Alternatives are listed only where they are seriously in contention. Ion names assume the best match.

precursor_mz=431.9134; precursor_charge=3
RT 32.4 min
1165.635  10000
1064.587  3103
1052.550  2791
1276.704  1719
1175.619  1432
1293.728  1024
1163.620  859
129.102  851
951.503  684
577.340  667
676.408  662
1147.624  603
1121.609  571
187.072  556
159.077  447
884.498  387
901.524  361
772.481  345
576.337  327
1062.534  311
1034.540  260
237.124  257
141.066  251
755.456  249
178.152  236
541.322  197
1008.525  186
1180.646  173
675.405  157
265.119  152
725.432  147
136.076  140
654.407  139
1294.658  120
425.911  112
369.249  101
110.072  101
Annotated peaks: 772.48 -> y6, 901.52 -> y7 +E, 1064.59 -> y8 +Y, 1165.64 -> y9 +T, 541.32 -> y4-17, 654.41 -> y5-17, 755.46 -> y6-17, 884.50 -> y7-17, 1147.62 -> y9-18, 425.91 -> prec-18^3, 1293.73 -> prec, 237.12 -> internal TY-28, 265.12 -> internal TY, 136.08 -> imm(Y)
Sequence: KTYETIRNRL, 90%
Mods: none
Calculated monoisotopic mass: 1292.7201 Da
Mass error: -1.3 ppm
Intensity explained: 56%
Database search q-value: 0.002
From protein: Calcium-dependent secretion activator 1 (CADPS, Q9ULU8)
Observed mass: 1292.718 Da
Stretches of unproven order: T5-L10

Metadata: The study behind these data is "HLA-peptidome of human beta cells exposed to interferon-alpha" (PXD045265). Sample from Homo sapiens. Enzyme field: none; sample not digested. Spectra were acquired on Q Exactive HF.